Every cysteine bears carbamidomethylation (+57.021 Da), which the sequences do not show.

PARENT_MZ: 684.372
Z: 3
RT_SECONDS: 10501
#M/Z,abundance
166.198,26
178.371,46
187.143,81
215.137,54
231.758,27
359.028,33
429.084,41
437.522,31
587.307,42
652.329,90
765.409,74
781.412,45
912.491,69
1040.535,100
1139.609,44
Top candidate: TIADVVEALVGAFLVDSGFK
Assignment confidence: probable
Neutral mass: 2050.094 Da
Order not shown by the fragments: T1-I2, A3-L9, G11-A12, V15-K20
Annotation: y6 652.329, y7 765.409, y10 1040.535, b2 215.137, b9 912.491, b12 1139.609, b8-H2O 781.412, a2 187.143

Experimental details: In terms of species, the sample is from Arabidopsis thaliana. Purified TPLATE complex crosslinked with DSSO in solution, reduced, alkylated, Trypsin/LysC digested; nanoLC on 50 cm μPAC C18 column, Orbitrap Fusion Lumos data-dependent acquisition with stepped HCD. Protein cleavage by trypsin.